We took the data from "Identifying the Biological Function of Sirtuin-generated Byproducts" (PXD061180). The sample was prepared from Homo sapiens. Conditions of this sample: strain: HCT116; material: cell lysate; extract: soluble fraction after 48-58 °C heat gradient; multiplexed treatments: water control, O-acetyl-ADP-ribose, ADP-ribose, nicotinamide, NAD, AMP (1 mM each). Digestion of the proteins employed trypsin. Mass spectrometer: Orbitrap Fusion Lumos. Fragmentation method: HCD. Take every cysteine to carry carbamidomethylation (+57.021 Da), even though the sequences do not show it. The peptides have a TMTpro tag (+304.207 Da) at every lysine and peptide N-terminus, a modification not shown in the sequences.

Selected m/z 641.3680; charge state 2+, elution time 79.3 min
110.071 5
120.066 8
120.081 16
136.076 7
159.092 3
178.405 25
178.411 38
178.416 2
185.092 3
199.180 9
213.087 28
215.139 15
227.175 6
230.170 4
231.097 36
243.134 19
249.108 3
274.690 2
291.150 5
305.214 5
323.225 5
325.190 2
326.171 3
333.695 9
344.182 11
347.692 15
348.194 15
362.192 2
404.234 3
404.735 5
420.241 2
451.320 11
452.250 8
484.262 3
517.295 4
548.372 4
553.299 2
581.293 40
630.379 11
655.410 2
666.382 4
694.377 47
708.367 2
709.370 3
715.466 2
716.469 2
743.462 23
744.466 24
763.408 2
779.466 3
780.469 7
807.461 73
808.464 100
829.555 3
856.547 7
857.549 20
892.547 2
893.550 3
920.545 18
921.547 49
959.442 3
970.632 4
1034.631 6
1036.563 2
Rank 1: M[Oxidation]ELLILET [98%]
Molecular formula: C51[13C]7H101N9[15N]2O18S; Calculated mass: 1280.7222 Da; Precursor mass error: -0.6 ppm; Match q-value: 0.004; Measured neutral mass: 1280.721 Da; Specificity: one end was not made by the enzyme; Order not shown by the fragments: none
Assignments: 120.066 (y1) | 249.108 (y2) | 362.192 (y3) | 452.250 (b1) | 581.293 (b2) | 694.377 (b3) | 807.461 (b4) | 920.545 (b5) | 231.097 (y2-H2O) | 344.182 (y3-H2O) | 517.295 (b2-CH4SO) | 630.379 (b3-CH4SO) | 743.462 (b4-CH4SO) | 856.547 (b5-CH4SO) | 553.299 (a2) | 666.382 (a3) | 779.466 (a4) | 892.547 (a5) | 305.214 (whole tag)